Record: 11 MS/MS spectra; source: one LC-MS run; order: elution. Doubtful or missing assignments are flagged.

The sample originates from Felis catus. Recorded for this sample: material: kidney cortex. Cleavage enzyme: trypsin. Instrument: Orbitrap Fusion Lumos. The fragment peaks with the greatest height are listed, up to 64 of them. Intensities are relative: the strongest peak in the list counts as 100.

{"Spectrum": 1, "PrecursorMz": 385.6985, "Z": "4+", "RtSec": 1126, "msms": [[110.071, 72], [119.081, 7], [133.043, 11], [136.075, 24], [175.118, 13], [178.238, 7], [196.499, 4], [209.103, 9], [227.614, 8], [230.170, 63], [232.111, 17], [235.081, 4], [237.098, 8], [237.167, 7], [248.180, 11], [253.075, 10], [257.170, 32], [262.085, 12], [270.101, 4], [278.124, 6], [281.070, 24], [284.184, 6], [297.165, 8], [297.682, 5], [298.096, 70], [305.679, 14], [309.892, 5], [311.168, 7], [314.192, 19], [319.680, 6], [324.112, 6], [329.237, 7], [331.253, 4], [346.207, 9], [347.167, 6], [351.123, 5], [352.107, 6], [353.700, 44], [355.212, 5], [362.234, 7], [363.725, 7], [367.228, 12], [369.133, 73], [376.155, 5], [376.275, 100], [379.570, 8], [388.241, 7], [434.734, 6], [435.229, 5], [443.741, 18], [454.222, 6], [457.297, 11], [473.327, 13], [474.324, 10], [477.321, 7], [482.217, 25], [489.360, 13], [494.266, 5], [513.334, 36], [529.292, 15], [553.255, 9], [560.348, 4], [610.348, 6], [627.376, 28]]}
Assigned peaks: y1 +K[+229.1629] 376.275, y2 +H 513.334, y2^2 257.170, y3 +N 627.376, y3^2 314.192, y4^2 +V 363.725, y5^2 +C[+57.0215] 443.741, y6^2 +T 494.266, b2 +C[+57.0215]H 298.096, b3 +A 369.133, b4 +L 482.217, b5 +A 553.255, y3-NH3 610.348, y3-NH3^2 305.679, y4-NH3^2 355.212, y5-NH3^2 435.229, b3-H2O 351.123, a1 133.043, a2 270.101, a4 454.222, HA internal 209.103, TC[+57.0215] internal 262.085, imm. H 110.071, intact tag 230.170
ID: C[+57.0215]HALATC[+57.0215]VNHK[+229.1629]
Reliability: confident
Precursor mass error: +0.0 ppm | Organism: Felis catus | Observed mass: 1538.765 Da

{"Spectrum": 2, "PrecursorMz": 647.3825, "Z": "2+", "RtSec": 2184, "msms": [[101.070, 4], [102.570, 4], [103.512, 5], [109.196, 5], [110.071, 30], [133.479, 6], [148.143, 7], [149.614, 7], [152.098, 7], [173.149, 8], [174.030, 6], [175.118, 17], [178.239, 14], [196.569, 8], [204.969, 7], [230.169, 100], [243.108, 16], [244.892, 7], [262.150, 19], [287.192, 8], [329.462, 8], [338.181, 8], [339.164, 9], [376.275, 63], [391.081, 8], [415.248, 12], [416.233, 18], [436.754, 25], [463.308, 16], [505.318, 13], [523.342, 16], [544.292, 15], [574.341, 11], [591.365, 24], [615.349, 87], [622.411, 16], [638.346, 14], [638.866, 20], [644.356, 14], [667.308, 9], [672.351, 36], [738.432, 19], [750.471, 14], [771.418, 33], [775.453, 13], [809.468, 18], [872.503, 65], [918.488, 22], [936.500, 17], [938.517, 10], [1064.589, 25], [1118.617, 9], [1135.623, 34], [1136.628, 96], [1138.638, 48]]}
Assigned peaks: y1 +K[+229.1629] 376.275, y2 +F 523.342, y3 +V 622.411, y4 +Q 750.471, b1 +[+229.1629]-G 287.192, b2 +Q 415.248, b3 +Q[+0.9840] 544.292, b4 +Q 672.351, b5 +V 771.418, b6 +F 918.488, a4 644.356, p-NH3^2 638.866, imm. Q 101.070, intact tag 230.169
ID: [+229.1629]-GQQ[+0.9840]QVFK[+229.1629]
Reliability: possible
Lower-ranked matches: [+229.1629]-GQ[+0.9840]QQVFK[+229.1629] (possible)
Localization is not certain.
Organism: Felis catus | Observed mass: 1292.750 Da

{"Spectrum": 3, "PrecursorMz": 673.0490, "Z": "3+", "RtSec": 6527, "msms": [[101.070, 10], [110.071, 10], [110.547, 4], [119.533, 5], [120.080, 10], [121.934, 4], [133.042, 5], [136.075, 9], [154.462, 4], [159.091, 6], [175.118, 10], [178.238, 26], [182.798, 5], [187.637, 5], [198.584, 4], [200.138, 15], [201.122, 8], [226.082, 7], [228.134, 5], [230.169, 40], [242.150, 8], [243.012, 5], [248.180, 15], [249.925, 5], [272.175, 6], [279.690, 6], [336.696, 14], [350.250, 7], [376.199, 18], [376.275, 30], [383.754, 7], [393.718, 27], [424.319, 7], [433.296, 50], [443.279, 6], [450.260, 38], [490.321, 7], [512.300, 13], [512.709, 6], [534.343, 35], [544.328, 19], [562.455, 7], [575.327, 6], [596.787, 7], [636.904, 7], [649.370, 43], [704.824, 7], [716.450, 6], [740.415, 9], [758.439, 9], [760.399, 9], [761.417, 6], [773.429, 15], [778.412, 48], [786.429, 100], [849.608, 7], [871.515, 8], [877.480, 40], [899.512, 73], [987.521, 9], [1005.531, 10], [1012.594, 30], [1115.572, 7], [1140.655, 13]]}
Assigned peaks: y1 +K[+229.1629] 376.275, y2 +G 433.296, y3 +T 534.343, y4 +N[+0.9840] 649.370, y5 +E 778.412, y6 +V 877.480, y7 +Q 1005.531, b2 +[+229.1629]-VN 443.279, b3 +T 544.328, b5 +QN 786.429, b6 +L 899.512, b7 +L 1012.594, b8 +Q 1140.655, y5-H2O 760.399, y7-H2O 987.521, a5 758.439, a6 871.515, NL-CO internal 200.138, NL internal 228.134, LQ internal 242.150, imm. Q 101.070, intact tag 230.169
ID: [+229.1629]-VNTQNLLQVEN[+0.9840]TGK[+229.1629]
Reliability: confident
Precursor mass error: -0.3 ppm | Organism: Felis catus | Observed mass: 2016.125 Da

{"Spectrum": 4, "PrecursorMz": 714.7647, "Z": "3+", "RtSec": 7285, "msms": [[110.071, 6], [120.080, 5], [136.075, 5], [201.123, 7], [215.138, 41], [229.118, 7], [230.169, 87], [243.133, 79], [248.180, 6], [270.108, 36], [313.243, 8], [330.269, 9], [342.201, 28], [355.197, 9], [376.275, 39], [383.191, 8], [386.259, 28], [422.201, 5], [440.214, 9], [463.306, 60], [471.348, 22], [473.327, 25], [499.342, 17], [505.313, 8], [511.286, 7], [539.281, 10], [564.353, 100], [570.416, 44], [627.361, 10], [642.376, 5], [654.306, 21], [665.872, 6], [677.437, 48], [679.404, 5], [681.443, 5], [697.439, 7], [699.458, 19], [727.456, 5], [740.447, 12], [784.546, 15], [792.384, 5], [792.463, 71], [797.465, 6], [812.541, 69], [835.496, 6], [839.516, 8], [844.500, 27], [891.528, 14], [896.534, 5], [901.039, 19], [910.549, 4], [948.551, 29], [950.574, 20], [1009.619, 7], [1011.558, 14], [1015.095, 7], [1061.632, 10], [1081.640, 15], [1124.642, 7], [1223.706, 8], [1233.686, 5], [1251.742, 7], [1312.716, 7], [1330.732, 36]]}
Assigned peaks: y1 +K[+229.1629] 376.275, y2 +S 463.306, y3 +T 564.353, y4 +L 677.437, y5 +D 792.463, y6 +V 891.528, y7 +G 948.551, y8 +L 1061.632, y10 +GD 1233.686, y11 +P 1330.732, y11^2 665.872, y12^2 +K[+229.1629] 844.500, y13^2 +I 901.039, y14^2 +V 950.574, y15^2 +E 1015.095, b2 +IE 243.133, b3 +V 342.201, b5 +IK[+229.1629] 812.541, b8 +PGD 1081.640, b10 +LG 1251.742, y11-H2O 1312.716, y12-H2O^2 835.496, a2 215.138, a5 784.546, EV-CO internal 201.123, EV internal 229.118, PGD internal 270.108, PGDL internal 383.191, PGDLG internal 440.214, IK[+229.1629] internal 471.348, PGDLGV internal 539.281, VIK[+229.1629] internal 570.416, K[+229.1629]PGD internal 627.361, EVIK[+229.1629] internal 699.458, intact tag 230.169
ID: IEVIK[+229.1629]PGDLGVDLTSK[+229.1629]
Reliability: confident
Precursor mass error: +0.4 ppm | Organism: Felis catus | Observed mass: 2141.272 Da

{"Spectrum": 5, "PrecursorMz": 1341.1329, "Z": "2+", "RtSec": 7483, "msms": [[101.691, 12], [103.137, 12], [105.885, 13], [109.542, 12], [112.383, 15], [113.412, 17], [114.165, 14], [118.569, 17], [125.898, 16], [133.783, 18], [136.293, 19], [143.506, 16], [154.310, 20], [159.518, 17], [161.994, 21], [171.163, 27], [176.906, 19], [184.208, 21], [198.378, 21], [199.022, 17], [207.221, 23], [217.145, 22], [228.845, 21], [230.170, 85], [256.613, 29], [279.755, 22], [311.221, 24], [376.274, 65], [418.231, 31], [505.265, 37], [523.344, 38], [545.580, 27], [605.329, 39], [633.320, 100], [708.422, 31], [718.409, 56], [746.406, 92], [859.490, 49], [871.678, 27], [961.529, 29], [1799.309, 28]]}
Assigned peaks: y1 +K[+229.1629] 376.274, y2 +F 523.344, y4 +NA 708.422, b2 +[+229.1629]-GM 418.231, b3 +S 505.265, b4 +Q 633.320, b5 +L 746.406, b6 +I 859.490, a4 605.329, a5 718.409, intact tag 230.170
ID: [+229.1629]-GMSQLITMSC[+57.0215]GSC[+57.0215]SNENAFK[+229.1629] picked at isotope +1
Reliability: probable
Organism: Felis catus | Observed mass: 2680.251 Da (M+1 peak)

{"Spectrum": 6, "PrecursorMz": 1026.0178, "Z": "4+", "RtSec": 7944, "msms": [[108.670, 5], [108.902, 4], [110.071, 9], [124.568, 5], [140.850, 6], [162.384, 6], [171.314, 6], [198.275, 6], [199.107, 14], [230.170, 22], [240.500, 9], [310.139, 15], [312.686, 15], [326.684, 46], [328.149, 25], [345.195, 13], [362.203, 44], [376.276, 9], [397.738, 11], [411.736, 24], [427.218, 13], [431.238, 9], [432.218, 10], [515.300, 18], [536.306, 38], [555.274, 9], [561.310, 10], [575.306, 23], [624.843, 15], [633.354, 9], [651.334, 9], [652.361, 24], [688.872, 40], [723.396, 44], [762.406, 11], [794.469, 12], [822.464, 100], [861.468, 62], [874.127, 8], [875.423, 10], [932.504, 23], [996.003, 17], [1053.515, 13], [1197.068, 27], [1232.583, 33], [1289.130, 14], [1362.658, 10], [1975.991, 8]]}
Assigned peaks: y1 +K[+229.1629] 376.276, y2 +C[+57.0215] 536.306, y3 +D 651.334, y5 +PL 861.468, y5^2 431.238, y6 +A 932.504, y13^2 996.003, y14^2 +D 1053.515, y17^2 +GTE 1197.068, y18^2 +A 1232.583, y19^2 +L 1289.130, y20^2 +F 1362.658, b1 +[+229.1629]-N[+0.9840] 345.195, b3 +GL 515.300, b4 +H 652.361, b4^2 326.684, b5 +A 723.396, b5^2 362.203, b6 +V 822.464, b6^2 411.736, b9^2 +PTE 575.306, b10^2 +V 624.843, b11^2 +Q 688.872, b12^2 +F 762.406, a6 794.469, PT internal 199.107, PTE-H2O internal 310.139, PTE internal 328.149, VPTE internal 427.218, PTEVQ internal 555.274, imm. H 110.071, intact tag 230.170
ID: [+229.1629]-N[+0.9840]GLHAVPTEVQFLAGTEDK[+229.1629]DC[+57.0215]PEAEAPLDC[+57.0215]K[+229.1629] picked at isotope +1
Reliability: probable
Organism: Felis catus | Observed mass: 4100.042 Da (M+1 peak)

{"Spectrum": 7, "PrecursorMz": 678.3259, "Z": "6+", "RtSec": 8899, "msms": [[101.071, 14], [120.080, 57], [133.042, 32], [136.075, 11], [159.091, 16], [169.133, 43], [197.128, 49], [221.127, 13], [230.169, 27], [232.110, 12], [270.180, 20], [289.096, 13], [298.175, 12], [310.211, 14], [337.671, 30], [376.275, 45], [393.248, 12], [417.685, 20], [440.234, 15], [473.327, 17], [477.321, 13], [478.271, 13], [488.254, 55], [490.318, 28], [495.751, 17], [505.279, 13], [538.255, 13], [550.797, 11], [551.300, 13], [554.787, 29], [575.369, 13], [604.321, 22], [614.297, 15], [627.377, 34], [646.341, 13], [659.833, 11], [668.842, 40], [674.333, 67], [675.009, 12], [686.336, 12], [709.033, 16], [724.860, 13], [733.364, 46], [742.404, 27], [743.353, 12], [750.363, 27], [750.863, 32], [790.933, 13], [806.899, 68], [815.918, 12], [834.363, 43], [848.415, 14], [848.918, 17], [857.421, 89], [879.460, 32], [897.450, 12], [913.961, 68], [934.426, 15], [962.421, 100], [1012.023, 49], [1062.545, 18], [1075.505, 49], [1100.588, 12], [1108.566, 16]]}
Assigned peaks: y1 +K[+229.1629] 376.275, y2 +N 490.318, y3 +H 627.377, y4 +D 742.404, y5 +H 879.460, y5^2 440.234, y7 +TQ 1108.566, y7^2 554.787, y8^2 +V 604.321, y9^2 +E 668.842, y10^2 +E 733.364, y11^2 +F 806.899, y12^2 +T 857.421, y13^2 +L 913.961, y15^2 +PV 1012.023, y16^2 +T 1062.545, b2 +[+229.1629]-EE 488.254, b3 +W 674.333, b4 +C[+57.0215] 834.363, b5 +Q 962.421, b6 +I 1075.505, y6-NH3^2 495.751, y9-H2O^2 659.833, y12-H2O^2 848.415, a3 646.341, a5 934.426, PV-CO internal 169.133, PV internal 197.128, C[+57.0215]Q internal 289.096, VTP internal 298.175, PVL internal 310.211, imm. Q 101.071, imm. F 120.080, imm. C(cam) 133.042, imm. W 159.091, intact tag 230.169, y12-H2O^2 13C 848.918
ID: [+229.1629]-EEWC[+57.0215]QIFDGTDAC[+57.0215]VTPVLTFEEVTQHDHNK[+229.1629] picked at isotope +1
Reliability: confident
Organism: Felis catus | Observed mass: 4063.912 Da (M+1 peak)

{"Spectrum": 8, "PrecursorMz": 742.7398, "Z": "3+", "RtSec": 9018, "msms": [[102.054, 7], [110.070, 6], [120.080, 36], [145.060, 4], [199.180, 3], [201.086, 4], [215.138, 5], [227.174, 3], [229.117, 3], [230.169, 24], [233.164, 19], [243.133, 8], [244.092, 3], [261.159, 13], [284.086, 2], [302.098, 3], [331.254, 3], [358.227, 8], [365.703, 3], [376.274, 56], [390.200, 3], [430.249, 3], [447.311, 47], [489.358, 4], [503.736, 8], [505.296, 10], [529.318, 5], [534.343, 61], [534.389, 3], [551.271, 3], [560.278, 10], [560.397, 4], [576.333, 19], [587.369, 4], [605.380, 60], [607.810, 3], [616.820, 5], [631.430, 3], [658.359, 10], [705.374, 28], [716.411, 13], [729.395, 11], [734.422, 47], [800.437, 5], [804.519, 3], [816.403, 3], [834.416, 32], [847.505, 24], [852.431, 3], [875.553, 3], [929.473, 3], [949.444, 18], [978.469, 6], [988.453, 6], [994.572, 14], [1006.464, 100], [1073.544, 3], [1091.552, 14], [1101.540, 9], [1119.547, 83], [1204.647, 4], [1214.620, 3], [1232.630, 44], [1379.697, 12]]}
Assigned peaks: y1 +K[+229.1629] 376.274, y2 +A 447.311, y3 +S 534.343, y4 +A 605.380, y5 +E 734.422, y6 +L 847.505, y7 +F 994.572, b1 +[+229.1629]-Q 358.227, b2 +F 505.296, b3 +A 576.333, b4 +E 705.374, b5 +E 834.416, b6 +N[+0.9840] 949.444, b7 +G 1006.464, b8 +L 1119.547, b9 +L 1232.630, b10 +F 1379.697, y4-H2O 587.369, y5-H2O 716.411, b5-H2O 816.403, b7-H2O 988.453, b8-H2O 1101.540, b9-H2O 1214.620, a7 978.469, a8 1091.552, LL-CO internal 199.180, AE internal 201.086, LE-CO internal 215.138, LL internal 227.174, LF-CO internal 233.164, LE internal 243.133, LF internal 261.159, EN[+0.9840]G-H2O internal 284.086, EN[+0.9840]G internal 302.098, FLE internal 390.200, imm. E 102.054, imm. F 120.080, intact tag 230.169
ID: [+229.1629]-QFAEEN[+0.9840]GLLFLEASAK[+229.1629]
Reliability: confident
Precursor mass error: -0.4 ppm | Observed mass: 2225.198 Da

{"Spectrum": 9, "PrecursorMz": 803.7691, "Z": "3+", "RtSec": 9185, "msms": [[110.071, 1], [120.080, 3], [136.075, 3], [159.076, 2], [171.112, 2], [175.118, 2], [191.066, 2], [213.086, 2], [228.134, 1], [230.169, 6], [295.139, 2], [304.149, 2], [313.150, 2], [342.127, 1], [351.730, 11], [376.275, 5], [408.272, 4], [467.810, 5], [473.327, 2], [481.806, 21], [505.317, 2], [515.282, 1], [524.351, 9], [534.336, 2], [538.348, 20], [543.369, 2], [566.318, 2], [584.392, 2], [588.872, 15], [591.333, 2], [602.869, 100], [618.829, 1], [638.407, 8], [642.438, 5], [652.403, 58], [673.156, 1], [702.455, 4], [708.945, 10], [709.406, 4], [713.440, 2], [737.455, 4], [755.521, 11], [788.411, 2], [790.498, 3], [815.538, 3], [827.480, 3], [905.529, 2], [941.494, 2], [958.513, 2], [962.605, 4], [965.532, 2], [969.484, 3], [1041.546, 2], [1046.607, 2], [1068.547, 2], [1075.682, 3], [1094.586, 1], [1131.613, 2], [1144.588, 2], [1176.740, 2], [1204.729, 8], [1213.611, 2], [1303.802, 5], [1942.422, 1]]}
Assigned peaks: y1 +K[+229.1629] 376.275, y2 +E 505.317, y4 +GF 709.406, b3 +[+229.1629]-QLI 584.392, b4 +Q[+0.9840] 713.440, b6 +GG 827.480, b7 +M 958.513, b9 +AD 1144.588, b7-NH3 941.494, imm. F 120.080, intact tag 230.169
ID: [+229.1629]-QLIQ[+0.9840]GGMADC[+57.0215]VLALGFEK[+229.1629]
Reliability: probable
Precursor mass error: +0.2 ppm | Organism: Felis catus | Observed mass: 2408.285 Da

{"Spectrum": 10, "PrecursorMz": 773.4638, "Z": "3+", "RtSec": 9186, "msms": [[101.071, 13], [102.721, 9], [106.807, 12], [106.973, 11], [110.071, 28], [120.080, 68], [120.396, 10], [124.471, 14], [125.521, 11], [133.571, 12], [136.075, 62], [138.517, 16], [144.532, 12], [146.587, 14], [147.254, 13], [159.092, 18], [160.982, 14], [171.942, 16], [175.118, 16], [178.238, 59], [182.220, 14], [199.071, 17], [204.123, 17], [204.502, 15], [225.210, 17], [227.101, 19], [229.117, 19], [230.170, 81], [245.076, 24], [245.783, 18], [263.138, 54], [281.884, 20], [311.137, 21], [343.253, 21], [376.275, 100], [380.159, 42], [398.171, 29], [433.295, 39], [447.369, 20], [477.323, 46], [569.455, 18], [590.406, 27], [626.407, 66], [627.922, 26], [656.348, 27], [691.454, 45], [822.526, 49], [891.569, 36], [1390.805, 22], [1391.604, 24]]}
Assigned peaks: y1 +K[+229.1629] 376.275, y2 +T 477.323, y3 +I 590.406, y4 +T 691.454, y6 +SL 891.569, b1 +[+229.1629]-I 343.253, b4 +SPV 626.407, b6 +PV 822.526, imm. F 120.080, intact tag 230.170
ID: [+229.1629]-ISPVPVFAGDTISLTITK[+229.1629] picked at isotope +1
Reliability: probable
Organism: Felis catus | Observed mass: 2317.370 Da (M+1 peak)

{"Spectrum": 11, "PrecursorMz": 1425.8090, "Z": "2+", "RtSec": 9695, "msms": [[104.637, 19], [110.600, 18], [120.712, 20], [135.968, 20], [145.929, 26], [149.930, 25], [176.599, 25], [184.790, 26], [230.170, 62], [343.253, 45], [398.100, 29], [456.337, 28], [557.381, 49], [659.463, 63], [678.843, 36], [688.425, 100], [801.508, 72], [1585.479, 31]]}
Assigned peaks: y4 659.463, b1 +[+229.1629]-I 343.253, b2 +I 456.337, b3 +T 557.381, b4 +M 688.425, b5 +L 801.508, intact tag 230.170
ID: [+229.1629]-IITMLPTSINAIEAYSGAN[+0.9840]GILK[+229.1629] picked at isotope +1
Reliability: likely
Observed mass: 2849.603 Da (M+1 peak)